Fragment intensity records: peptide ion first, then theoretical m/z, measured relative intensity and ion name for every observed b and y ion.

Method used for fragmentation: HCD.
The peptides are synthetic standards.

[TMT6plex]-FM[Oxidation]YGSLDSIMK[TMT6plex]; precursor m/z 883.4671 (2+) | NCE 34
pk 376.276 0.680 = y1
pk 377.239 0.640 = b1
pk 507.316 0.500 = y2
pk 524.274 0.200 = b2
pk 620.400 0.130 = y3
pk 687.337 0.090 = b3
pk 707.432 1.000 = y4
pk 744.359 0.050 = b4
pk 822.459 0.240 = y5
pk 831.391 0.070 = b5
pk 935.543 0.140 = y6
pk 944.475 0.060 = b6
pk 1022.575 0.120 = y7
pk 1059.502 0.260 = b7
pk 1079.597 0.260 = y8
pk 1146.534 0.040 = b8
pk 1242.660 0.170 = y9
pk 1259.618 0.070 = b9
pk 1389.696 0.040 = y10

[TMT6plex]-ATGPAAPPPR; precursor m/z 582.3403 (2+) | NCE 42
pk 175.119 0.240 = y1
pk 272.172 0.110 = y2
pk 301.207 0.370 = b1
pk 369.224 0.150 = y3
pk 402.255 0.200 = b2
pk 459.276 0.360 = b3
pk 466.277 0.570 = y4
pk 537.314 0.100 = y5
pk 556.329 0.050 = b4
pk 608.352 0.040 = y6
pk 627.366 0.790 = b5
pk 698.403 1.000 = b6
pk 705.404 0.140 = y7
pk 762.426 0.200 = y8
pk 795.456 0.040 = b7
pk 863.473 0.250 = y9

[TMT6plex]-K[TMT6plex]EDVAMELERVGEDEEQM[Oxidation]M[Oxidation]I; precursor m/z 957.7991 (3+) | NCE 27
pk 279.137 0.585 = y2
pk 416.252 0.508 = b3^2+
pk 426.173 0.462 = y3
pk 465.787 0.092 = b4^2+
pk 501.305 0.108 = b5^2+
pk 566.825 0.092 = b6^2+
pk 631.347 0.262 = b7^2+
pk 687.889 0.185 = b8^2+
pk 752.410 0.200 = b9^2+
pk 830.461 0.385 = b10^2+
pk 879.995 0.600 = b11^2+
pk 908.506 0.308 = b12^2+
pk 973.027 0.477 = b13^2+
pk 1030.540 0.523 = b14^2+
pk 1095.062 0.323 = b15^2+
pk 1113.407 0.108 = y9
pk 1159.583 0.739 = b16^2+
pk 1223.612 1.000 = b17^2+
pk 1297.130 0.615 = b18^2+

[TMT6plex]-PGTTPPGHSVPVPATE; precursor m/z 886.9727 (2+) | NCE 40
pk 148.060 0.096 = y1
pk 249.108 0.530 = y2
pk 320.145 0.072 = y3
pk 384.244 0.072 = b2
pk 417.198 0.663 = y4
pk 485.292 0.265 = b3
pk 487.766 0.518 = b8^2+
pk 516.266 0.072 = y5
pk 531.282 0.650 = b9^2+
pk 580.817 0.072 = b10^2+
pk 586.340 1.000 = b4
pk 613.319 0.024 = y6
pk 629.343 0.048 = b11^2+
pk 683.393 0.012 = b5
pk 837.467 0.554 = b7
pk 974.526 0.120 = b8
pk 1061.558 0.120 = b9
pk 1160.626 0.036 = b10

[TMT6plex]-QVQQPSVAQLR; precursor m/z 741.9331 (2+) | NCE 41
pk 175.119 0.500 = y1
pk 288.203 0.080 = y2
pk 293.687 0.020 = y5^2+
pk 358.229 1.000 = b1
pk 416.262 0.060 = y3
pk 457.297 0.460 = b2
pk 487.299 0.110 = y4
pk 585.356 0.520 = b3
pk 586.367 0.130 = y5
pk 673.399 0.040 = y6
pk 713.414 0.500 = b4
pk 770.452 0.440 = y7
pk 810.467 0.010 = b5
pk 897.499 0.110 = b6
pk 898.510 0.140 = y8
pk 996.568 0.050 = b7
pk 1026.569 0.160 = y9
pk 1067.605 0.050 = b8
pk 1125.637 0.180 = y10
pk 1195.663 0.020 = b9

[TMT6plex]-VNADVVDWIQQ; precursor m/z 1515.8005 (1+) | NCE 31
pk 329.239 0.060 = b1
pk 443.282 0.070 = b2
pk 514.319 0.040 = b3
pk 629.346 0.500 = b4
pk 728.414 0.360 = b5
pk 827.482 0.300 = b6
pk 942.509 1.000 = b7
pk 1128.589 0.410 = b8
pk 1241.673 0.240 = b9
pk 1369.731 0.120 = b10

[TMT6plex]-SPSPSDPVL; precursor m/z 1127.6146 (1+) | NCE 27
pk 317.202 0.070 = b1
pk 328.223 0.020 = y3
pk 501.287 0.090 = b3
pk 627.335 0.050 = y6
pk 685.372 0.030 = b5
pk 800.399 1.000 = b6
pk 811.420 0.140 = y8
pk 897.452 0.010 = b7
pk 996.520 0.070 = b8

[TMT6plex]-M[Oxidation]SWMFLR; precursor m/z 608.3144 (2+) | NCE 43
pk 175.119 1.000 = y1
pk 288.203 0.080 = y2
pk 377.206 0.040 = b1
pk 435.271 0.090 = y3
pk 464.238 0.050 = b2
pk 566.312 0.110 = y4
pk 650.317 0.170 = b3
pk 752.391 0.370 = y5
pk 781.357 0.150 = b4
pk 839.423 0.310 = y6
pk 928.426 0.030 = b5